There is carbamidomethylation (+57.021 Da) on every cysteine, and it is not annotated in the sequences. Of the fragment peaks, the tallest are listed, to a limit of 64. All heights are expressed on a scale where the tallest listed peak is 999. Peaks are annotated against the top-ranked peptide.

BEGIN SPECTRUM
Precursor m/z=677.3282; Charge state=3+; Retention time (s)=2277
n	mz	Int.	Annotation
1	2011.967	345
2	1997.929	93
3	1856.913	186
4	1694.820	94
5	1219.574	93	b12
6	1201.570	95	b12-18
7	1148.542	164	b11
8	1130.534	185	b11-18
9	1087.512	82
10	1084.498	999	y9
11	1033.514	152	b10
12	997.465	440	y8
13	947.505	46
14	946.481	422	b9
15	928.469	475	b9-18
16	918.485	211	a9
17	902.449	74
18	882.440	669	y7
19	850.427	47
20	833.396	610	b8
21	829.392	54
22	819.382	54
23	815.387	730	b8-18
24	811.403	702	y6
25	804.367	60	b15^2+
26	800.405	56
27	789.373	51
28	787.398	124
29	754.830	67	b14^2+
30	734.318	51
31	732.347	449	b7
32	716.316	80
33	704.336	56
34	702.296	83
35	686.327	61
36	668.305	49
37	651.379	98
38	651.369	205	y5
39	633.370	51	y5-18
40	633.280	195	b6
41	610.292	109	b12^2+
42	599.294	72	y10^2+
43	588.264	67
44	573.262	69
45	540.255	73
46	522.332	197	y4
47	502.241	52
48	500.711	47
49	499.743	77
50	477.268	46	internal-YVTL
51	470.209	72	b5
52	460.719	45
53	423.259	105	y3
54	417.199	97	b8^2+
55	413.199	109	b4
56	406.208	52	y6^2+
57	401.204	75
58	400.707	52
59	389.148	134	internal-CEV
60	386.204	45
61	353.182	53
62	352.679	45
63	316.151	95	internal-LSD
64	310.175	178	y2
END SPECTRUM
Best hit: GFAHGYVTLSDACEVLYK
Certainty: confident
Mods: only the fixed ones
Formula: C92H136N22O28S
Theoretical neutral mass: 2028.9615 Da
Species: Caulobacter vibrioides
Observed mass: 2028.963 Da

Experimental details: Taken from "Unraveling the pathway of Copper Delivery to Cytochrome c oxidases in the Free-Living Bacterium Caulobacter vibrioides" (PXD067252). Organism(s): Caulobacter vibrioides NA1000. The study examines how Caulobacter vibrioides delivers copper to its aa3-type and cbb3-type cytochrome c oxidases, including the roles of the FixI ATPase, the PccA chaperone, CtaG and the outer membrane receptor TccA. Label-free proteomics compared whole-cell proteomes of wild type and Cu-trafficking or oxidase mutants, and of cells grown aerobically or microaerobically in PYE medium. Recorded for this sample: strain: NA1000; material: whole cells. Cleaved with trypsin. The mass spectrometer was timsTOF Pro.